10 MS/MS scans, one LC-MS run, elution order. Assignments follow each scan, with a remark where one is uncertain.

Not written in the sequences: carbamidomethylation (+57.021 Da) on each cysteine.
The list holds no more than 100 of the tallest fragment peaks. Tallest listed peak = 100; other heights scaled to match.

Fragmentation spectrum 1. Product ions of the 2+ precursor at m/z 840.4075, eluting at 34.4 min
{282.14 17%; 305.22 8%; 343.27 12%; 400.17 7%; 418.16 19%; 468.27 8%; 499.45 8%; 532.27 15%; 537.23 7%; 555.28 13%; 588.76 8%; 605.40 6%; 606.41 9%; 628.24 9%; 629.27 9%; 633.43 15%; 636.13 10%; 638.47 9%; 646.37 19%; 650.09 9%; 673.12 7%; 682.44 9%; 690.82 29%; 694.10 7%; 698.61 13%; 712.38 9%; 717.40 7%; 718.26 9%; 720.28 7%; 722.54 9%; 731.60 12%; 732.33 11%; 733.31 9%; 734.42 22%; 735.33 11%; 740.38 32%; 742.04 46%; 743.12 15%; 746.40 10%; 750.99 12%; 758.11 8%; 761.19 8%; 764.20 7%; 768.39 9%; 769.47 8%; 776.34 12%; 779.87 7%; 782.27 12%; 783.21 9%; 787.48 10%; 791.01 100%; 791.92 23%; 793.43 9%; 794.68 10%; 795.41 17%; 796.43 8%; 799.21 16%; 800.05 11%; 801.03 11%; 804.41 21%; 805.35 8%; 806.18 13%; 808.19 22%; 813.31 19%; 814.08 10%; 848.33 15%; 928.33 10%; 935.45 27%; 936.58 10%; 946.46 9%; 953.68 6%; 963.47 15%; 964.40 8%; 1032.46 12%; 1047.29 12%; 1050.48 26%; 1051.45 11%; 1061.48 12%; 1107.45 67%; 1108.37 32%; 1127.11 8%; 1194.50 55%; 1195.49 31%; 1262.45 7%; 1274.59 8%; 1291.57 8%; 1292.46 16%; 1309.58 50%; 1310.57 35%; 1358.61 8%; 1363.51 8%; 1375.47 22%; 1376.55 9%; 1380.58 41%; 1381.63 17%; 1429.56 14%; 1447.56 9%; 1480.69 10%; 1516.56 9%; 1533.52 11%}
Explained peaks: 282.14 b3-H2O; 305.22 y3; 343.27 a4; 400.17 y4-H2O; 418.16 y4; 468.27 b5-H2O; 532.27 y5; 555.28 b6-H2O; 633.43 y6; 690.82 y14++; 734.42 y7; 735.33 y7 13C; 740.38 y15++; 791.01 y16++; 848.33 y8; 928.33 b10-H2O; 946.46 b10; 963.47 y9; 964.40 y9 13C; 1032.46 y10-H2O; 1050.48 y10; 1051.45 y10 13C; 1107.45 y11; 1108.37 y11 13C; 1194.50 y12; 1195.49 y12 13C; 1262.45 b13; 1291.57 y13-H2O; 1309.58 y13; 1310.57 y13 13C; 1358.61 b14-NH3; 1363.51 y14-NH3; 1380.58 y14; 1381.63 y14 13C; 1429.56 b15-NH3
Interpretation: VTVADSGSS[Formyl]NTTNLASK [75%]; else VTVADSGS[Formyl]SNTTNLASK [10%]
Measured neutral mass: 1678.800 Da

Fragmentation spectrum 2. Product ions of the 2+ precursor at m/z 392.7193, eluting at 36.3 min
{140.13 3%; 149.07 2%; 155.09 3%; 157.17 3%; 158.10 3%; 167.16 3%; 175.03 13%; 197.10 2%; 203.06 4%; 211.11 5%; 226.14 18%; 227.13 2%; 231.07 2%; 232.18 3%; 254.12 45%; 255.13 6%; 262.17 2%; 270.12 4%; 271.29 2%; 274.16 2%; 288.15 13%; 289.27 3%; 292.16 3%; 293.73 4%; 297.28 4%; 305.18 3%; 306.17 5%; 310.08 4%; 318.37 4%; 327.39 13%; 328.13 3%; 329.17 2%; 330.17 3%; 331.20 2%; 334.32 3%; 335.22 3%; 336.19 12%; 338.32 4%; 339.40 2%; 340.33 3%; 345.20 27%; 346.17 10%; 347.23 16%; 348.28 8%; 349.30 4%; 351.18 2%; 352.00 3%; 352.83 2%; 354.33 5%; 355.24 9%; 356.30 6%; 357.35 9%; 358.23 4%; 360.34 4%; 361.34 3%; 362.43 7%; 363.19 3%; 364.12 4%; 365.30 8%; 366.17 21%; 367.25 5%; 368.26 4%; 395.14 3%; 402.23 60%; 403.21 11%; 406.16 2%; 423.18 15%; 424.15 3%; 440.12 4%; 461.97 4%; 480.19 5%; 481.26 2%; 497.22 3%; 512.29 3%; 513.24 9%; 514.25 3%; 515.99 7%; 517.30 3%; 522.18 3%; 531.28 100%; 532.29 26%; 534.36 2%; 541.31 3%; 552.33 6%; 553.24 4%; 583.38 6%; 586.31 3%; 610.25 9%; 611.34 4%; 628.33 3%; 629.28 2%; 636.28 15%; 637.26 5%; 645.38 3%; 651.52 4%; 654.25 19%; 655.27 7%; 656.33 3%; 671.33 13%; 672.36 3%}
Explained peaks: 140.13 b1; 175.03 y1; 226.14 a2; 254.12 b2; 288.15 y2; 345.20 y3; 355.24 a3; 366.17 b3-NH3; 367.25 b3-NH3 13C; 402.23 y4; 403.21 y4 13C; 423.18 b4-NH3; 424.15 b4-NH3 13C; 440.12 b4; 480.19 b5-NH3; 497.22 b5; 513.24 y5-H2O; 531.28 y5; 532.29 y5 13C; 610.25 b6; 611.34 b6 13C
Interpretation: [Delta:H(2)C(2)]-LNEGGLR [65%]
Measured neutral mass: 783.424 Da

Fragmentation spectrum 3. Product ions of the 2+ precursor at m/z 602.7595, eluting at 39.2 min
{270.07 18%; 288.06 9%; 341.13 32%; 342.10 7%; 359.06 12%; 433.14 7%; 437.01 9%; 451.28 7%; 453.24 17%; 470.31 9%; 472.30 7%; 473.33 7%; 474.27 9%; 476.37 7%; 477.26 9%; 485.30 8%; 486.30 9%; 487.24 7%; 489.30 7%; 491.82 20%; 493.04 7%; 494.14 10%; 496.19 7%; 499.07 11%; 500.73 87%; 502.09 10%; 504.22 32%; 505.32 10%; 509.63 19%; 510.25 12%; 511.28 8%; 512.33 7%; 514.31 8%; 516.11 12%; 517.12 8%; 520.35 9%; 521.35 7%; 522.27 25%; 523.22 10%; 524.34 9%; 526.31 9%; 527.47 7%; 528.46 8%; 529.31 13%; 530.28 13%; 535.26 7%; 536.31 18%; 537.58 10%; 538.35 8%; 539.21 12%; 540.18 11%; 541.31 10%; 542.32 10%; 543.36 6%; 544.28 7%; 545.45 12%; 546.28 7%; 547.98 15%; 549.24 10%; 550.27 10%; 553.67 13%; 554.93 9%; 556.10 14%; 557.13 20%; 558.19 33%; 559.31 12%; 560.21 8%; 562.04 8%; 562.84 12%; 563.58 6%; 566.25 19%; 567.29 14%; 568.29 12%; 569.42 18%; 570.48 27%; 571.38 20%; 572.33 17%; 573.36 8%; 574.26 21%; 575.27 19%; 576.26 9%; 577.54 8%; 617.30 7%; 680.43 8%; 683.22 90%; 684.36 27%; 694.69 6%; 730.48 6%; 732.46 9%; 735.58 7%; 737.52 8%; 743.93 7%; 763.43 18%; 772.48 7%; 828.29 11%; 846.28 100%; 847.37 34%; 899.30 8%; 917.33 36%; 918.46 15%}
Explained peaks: 270.07 b3-H2O; 288.06 b3; 341.13 b4-H2O; 359.06 b4; 453.24 y3; 504.22 b5-H2O; 505.32 b5-H2O 13C; 683.22 y5; 684.36 y5 13C; 828.29 y6-H2O; 846.28 y6; 847.37 y6 13C; 899.30 y7-H2O; 917.33 y7; 918.46 y7 13C
Interpretation: DATAYTEYS[Formyl]R [75%]; else DATAYT[Formyl]EYSR [10%]
Measured neutral mass: 1203.504 Da

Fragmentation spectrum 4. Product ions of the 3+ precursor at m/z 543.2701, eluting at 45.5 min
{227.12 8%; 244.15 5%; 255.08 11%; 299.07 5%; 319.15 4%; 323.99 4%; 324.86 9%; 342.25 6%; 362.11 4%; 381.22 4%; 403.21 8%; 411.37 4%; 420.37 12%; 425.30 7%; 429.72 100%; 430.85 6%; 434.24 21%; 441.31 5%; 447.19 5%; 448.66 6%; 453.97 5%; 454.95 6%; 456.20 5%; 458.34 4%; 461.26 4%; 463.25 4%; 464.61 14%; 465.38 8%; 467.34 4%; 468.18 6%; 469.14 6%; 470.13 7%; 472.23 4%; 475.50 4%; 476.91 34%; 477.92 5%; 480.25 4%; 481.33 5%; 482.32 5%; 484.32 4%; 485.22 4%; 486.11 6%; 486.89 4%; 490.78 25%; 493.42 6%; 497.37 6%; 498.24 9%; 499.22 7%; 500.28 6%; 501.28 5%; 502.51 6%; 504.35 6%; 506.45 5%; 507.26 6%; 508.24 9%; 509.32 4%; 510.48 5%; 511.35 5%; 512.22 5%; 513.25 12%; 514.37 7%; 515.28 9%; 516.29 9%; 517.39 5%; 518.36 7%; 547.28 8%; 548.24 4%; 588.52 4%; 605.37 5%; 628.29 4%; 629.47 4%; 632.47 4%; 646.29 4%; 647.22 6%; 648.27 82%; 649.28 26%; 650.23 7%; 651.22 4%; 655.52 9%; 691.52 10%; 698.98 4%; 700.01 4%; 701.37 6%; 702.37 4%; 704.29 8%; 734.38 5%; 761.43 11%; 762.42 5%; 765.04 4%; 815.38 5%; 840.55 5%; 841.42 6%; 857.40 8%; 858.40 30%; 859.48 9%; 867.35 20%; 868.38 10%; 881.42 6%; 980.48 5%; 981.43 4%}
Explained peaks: 244.15 y2-H2O; 319.15 y3; 324.86 y6++; 403.21 b3; 434.24 y4; 490.78 b8++; 515.28 b4-NH3; 547.28 y5; 548.24 y5 13C; 648.27 y6; 649.28 y6 13C; 655.52 b11++; 691.52 y12++; 704.29 b6; 761.43 y7; 762.42 y7 13C; 867.35 b7; 868.38 b7 13C; 980.48 b8; 981.43 b8 13C
Interpretation: VFREGDYITLDGS[Formyl]K [90%]
Mods: formylation on S13
Formula: C72H110N18O25
Precursor mass error: -0.3 ppm
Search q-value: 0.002
Measured neutral mass: 1626.788 Da

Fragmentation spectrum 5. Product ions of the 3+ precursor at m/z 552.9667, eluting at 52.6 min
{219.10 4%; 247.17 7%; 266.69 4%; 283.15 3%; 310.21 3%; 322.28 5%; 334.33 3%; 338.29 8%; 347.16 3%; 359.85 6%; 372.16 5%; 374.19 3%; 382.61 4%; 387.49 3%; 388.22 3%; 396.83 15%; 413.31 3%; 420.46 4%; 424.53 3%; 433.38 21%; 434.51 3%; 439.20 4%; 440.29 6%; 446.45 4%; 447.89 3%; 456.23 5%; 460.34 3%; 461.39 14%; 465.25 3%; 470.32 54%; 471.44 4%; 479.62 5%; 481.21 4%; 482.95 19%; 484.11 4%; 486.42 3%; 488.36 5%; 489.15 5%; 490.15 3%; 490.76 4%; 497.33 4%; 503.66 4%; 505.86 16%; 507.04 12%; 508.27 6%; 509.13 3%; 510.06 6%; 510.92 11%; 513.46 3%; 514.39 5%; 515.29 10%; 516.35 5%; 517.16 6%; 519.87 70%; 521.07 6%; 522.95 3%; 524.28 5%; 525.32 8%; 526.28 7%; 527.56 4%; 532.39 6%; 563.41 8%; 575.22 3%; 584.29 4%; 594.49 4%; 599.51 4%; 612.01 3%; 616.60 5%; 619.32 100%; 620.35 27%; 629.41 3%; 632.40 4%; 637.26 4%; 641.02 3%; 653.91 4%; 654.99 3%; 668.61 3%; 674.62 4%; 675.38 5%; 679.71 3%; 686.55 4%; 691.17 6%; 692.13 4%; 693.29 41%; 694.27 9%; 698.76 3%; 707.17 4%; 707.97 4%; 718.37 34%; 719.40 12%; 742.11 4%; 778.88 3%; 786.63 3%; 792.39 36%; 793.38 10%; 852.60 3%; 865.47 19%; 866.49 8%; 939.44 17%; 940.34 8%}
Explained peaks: 338.29 b7-H2O++; 396.83 b8++; 433.38 y7++; 461.39 b9-H2O++; 470.32 b9++; 482.95 y8++; 510.92 b10-H2O++; 515.29 y4-NH3; 519.87 b10++; 619.32 y5; 620.35 y5 13C; 693.29 b7; 694.27 b7 13C; 718.37 y6; 719.40 y6 13C; 792.39 b8; 793.38 b8 13C; 865.47 y7; 866.49 y7 13C; 939.44 b9; 940.34 b9 13C
Interpretation: PHANSSVVFVSPIFR [99%]
Mods: none
Formula: C77H117N21O20
Precursor mass error: -0.1 ppm
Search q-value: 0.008
Measured neutral mass: 1655.878 Da
Cleavage: one end was not made by the enzyme

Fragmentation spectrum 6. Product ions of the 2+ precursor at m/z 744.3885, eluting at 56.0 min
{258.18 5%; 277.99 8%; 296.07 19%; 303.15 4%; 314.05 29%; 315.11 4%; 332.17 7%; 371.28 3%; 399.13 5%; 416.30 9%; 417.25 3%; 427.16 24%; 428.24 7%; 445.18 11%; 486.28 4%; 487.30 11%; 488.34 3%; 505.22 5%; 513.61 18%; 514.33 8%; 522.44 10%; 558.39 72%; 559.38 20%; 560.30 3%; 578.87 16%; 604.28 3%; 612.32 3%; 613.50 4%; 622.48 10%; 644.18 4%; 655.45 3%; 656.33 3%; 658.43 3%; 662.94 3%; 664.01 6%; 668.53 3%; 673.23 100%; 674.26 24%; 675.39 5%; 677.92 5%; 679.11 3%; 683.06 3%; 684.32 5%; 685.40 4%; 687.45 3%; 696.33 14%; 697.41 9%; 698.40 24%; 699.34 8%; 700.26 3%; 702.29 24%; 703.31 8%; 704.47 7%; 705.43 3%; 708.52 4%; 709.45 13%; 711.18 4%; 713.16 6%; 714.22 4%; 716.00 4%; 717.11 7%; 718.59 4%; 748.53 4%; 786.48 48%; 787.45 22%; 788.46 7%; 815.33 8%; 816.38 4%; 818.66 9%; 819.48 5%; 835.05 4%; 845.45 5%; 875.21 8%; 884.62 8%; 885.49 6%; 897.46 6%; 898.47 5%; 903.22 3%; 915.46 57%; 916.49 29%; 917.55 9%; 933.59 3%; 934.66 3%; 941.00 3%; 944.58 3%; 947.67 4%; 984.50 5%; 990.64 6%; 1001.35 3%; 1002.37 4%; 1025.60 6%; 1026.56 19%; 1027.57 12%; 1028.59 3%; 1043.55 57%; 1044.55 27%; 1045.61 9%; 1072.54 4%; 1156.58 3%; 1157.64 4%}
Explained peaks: 303.15 y2; 314.05 b3-H2O; 332.17 b3; 416.30 y3; 427.16 b4-H2O; 428.24 b4-H2O 13C; 445.18 b4; 487.30 y4; 488.34 y4 13C; 522.44 y9++; 558.39 y5; 559.38 y5 13C; 578.87 y10++; 622.48 y11++; 655.45 y6-H2O; 656.33 y6-NH3; 673.23 y6 or y12++; 684.32 b6-H2O; 702.29 b6; 703.31 b6 13C; 786.48 y7; 787.45 y7 13C; 815.33 b7; 816.38 b7 13C; 897.46 y8-H2O; 915.46 y8; 916.49 y8 13C; 1001.35 b9; 1025.60 y9-H2O; 1026.56 y9-NH3; 1027.57 y9-NH3 13C; 1043.55 y9; 1044.55 y9 13C; 1072.54 b10; 1156.58 y10
Interpretation: [Formyl]-DTSIQEIDAALKR [65%]; else DT[Formyl]SIQEIDAALKR [20%]
Measured neutral mass: 1486.762 Da

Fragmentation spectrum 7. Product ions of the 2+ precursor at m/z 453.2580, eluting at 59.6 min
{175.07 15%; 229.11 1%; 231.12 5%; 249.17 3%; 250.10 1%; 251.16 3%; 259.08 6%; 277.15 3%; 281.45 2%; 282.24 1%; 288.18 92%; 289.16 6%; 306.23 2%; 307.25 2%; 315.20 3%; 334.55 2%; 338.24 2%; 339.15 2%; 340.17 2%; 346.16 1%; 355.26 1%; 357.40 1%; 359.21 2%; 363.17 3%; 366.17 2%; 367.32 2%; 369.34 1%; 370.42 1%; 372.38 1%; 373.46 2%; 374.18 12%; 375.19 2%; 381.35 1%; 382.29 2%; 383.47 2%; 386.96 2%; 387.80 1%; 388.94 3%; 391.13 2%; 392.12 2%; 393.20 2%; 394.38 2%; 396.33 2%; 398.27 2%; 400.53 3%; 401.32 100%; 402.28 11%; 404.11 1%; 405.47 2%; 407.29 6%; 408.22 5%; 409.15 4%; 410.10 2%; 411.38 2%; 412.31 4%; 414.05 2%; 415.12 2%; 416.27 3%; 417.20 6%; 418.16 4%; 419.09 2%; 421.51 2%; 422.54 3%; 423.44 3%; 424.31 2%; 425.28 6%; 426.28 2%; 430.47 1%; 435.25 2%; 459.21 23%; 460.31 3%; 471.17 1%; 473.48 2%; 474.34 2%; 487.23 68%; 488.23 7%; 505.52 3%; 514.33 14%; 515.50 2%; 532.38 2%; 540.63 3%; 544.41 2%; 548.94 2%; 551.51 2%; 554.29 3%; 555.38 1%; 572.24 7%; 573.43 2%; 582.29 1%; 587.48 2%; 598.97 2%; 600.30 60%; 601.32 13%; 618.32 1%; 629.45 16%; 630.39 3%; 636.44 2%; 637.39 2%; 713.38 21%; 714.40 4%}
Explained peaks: 175.07 y1; 259.08 b2-H2O; 277.15 b2; 288.18 y2; 374.18 b3-H2O; 375.19 b3-H2O 13C; 401.32 y3; 402.28 y3 13C; 487.23 b4-H2O; 488.23 b4-H2O 13C; 514.33 y4; 515.50 y4 13C; 600.30 b5-H2O; 601.32 b5-H2O 13C; 629.45 y5; 630.39 y5 13C; 713.38 b6-H2O; 714.40 b6-H2O 13C
Interpretation: EFDLLLR [85%]
Mods: none
Formula: C42H68N10O12
Precursor mass error: -0.4 ppm
Measured neutral mass: 904.501 Da

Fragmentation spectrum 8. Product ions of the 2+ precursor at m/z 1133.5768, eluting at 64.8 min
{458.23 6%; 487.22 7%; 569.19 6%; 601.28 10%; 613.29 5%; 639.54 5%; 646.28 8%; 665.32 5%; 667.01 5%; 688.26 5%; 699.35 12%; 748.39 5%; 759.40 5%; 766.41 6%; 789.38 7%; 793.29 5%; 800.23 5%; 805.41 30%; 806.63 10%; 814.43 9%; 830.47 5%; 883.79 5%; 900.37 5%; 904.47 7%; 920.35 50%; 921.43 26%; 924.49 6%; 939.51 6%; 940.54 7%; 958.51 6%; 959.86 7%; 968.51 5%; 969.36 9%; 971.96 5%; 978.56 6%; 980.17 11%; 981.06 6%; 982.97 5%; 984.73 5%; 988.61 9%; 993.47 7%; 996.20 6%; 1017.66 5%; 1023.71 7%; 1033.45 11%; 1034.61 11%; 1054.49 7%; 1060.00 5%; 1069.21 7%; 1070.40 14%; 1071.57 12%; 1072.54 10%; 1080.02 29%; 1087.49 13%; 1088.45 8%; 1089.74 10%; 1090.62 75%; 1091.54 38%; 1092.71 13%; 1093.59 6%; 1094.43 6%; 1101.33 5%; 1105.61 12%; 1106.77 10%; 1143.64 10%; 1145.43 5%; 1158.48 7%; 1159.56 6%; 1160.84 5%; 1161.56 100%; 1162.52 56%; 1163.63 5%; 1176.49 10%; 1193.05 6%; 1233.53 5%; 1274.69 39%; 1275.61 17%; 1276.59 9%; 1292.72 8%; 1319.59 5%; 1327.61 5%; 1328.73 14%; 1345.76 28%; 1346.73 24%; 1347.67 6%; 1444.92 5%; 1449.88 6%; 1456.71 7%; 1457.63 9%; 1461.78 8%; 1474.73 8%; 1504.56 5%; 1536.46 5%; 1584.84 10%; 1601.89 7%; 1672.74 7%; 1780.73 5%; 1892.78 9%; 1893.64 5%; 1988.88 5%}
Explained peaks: 487.22 y4; 601.28 y5; 665.32 b7; 748.39 y6; 793.29 b8; 805.41 y7; 904.47 b9-NH3; 920.35 y8; 921.43 b9; 1033.45 y9; 1060.00 y21++; 1087.49 b11-H2O; 1090.62 y10; 1091.54 y10 13C; 1105.61 b11; 1106.77 b11 13C; 1143.64 y11-H2O; 1158.48 b12-H2O; 1161.56 y11; 1162.52 y11 13C; 1176.49 b12; 1233.53 b13; 1274.69 y12; 1275.61 y12 13C; 1328.73 y13-NH3 or b14-H2O; 1345.76 y13; 1456.71 y14-NH3; 1461.78 b15; 1584.84 y15-NH3; 1601.89 y15; 1892.78 b19; 1893.64 b19 13C; 1988.88 b20-NH3
Interpretation: FQSGSSAQQAIAGLN[Deamidated]GFNILNK [99%]
Mods: deamidation on N15
Formula: C99H156N28O33
Precursor mass error: +0.0 ppm
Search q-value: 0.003
Measured neutral mass: 2265.139 Da

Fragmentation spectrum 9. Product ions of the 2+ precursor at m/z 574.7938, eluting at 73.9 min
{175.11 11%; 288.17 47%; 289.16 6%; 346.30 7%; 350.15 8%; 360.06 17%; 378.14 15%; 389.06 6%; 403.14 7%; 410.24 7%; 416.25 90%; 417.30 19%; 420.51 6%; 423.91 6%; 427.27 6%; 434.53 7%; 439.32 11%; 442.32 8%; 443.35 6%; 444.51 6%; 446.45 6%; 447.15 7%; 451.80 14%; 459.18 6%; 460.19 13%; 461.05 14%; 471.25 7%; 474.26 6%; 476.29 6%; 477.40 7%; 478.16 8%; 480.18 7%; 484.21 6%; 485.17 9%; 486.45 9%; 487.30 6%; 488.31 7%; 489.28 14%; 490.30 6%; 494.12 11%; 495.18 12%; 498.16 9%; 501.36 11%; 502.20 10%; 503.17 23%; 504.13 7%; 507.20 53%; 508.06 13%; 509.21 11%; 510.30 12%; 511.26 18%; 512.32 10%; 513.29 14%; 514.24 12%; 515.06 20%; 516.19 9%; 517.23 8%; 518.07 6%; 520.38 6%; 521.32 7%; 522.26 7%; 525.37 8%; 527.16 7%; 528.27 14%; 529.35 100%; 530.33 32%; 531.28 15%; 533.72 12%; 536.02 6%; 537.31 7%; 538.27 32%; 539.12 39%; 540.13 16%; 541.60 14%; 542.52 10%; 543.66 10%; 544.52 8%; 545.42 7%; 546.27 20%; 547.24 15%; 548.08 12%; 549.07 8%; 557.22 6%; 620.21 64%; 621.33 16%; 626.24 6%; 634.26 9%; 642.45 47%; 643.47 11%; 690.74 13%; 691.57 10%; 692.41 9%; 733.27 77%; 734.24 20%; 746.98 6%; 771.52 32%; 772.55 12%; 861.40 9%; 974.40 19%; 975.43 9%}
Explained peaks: 175.11 y1; 288.17 y2; 350.15 a3; 360.06 b3-H2O; 378.14 b3; 416.25 y3; 417.30 y3 13C; 451.80 y7++; 507.20 b4; 508.06 b4 13C; 529.35 y4; 530.33 y4 13C; 620.21 b5; 621.33 b5 13C; 642.45 y5; 643.47 y5 13C; 733.27 b6; 734.24 b6 13C; 771.52 y6; 772.55 y6 13C; 861.40 b7; 974.40 b8; 975.43 b8 13C
Interpretation: [Formyl]-MSMELLQLR [85%]; else MS[Formyl]MELLQLR [5%]
Mods: formylation on the N-terminus
Formula: C48H85N13O15S2
Precursor mass error: +0.1 ppm
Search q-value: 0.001
Measured neutral mass: 1147.573 Da

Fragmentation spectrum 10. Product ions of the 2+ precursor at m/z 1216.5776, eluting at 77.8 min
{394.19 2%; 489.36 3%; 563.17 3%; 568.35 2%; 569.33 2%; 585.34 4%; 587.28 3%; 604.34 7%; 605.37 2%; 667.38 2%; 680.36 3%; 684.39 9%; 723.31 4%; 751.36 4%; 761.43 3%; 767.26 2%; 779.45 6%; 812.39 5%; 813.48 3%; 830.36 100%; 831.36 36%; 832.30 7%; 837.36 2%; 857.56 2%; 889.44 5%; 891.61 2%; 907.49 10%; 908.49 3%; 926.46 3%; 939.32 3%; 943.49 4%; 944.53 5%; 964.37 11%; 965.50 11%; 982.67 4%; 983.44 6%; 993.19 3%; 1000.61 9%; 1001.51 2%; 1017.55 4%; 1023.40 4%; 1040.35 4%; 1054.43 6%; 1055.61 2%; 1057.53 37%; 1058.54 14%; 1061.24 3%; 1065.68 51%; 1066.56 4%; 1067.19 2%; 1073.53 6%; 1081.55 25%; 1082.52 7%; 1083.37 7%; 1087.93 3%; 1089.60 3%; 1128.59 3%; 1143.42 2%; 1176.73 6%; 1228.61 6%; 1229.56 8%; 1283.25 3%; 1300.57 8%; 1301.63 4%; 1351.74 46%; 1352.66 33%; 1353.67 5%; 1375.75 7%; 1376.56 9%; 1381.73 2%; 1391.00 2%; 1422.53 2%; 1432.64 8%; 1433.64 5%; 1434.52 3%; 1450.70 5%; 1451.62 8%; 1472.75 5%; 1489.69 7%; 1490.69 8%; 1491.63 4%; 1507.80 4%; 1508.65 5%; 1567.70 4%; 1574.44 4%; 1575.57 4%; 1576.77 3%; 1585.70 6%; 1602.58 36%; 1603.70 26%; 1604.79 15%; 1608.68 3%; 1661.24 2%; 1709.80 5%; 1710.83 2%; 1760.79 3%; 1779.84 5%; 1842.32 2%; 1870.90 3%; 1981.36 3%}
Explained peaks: 489.36 y4; 587.28 y5-NH3; 604.34 y5; 605.37 y5 13C; 723.31 b5; 812.39 y7-H2O; 813.48 y7-H2O 13C; 830.36 y7; 831.36 y7 13C; 907.49 b7-H2O; 908.49 b7-H2O 13C; 943.49 y8; 964.37 b8-H2O; 983.44 y9-NH3; 1000.61 y9; 1001.51 y9 13C; 1057.53 y10; 1058.54 y10 13C; 1065.68 y19++; 1081.55 b9; 1082.52 b9 13C; 1228.61 b10; 1351.74 y12; 1352.66 y12 13C; 1375.75 b11; 1432.64 b12; 1450.70 y13; 1489.69 b13; 1490.69 y14-NH3; 1491.63 y14-NH3 13C; 1507.80 y14; 1709.80 y16; 1710.83 y16 13C
Interpretation: [Delta:H(2)C(2)]-YLPYCTTGVFFGGIPEDENVK [90%]
Mods: an acetaldehyde adduct on the N-terminus
Precursor mass error: +0.0 ppm
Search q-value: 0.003
Measured neutral mass: 2431.141 Da

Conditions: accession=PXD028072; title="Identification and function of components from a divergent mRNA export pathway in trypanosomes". This sample is of Trypanosoma cruzi Dm28c origin. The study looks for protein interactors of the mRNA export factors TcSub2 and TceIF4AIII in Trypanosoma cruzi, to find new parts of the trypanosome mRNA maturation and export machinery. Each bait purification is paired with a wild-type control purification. Affinity-purified proteins were run into 4–12% NuPAGE gel, silver-stained, excised and digested in-gel with trypsin; peptides were analysed by nano LC-MS/MS on C18 with an Orbitrap (data-dependent CID). The sample: strain: Dm28c; treatment: pull-down bait TcSub2. The digestion used trypsin. Mass spectrometer: LTQ Orbitrap XL ETD. The fragment scans are low resolution (about ±0.5 m/z).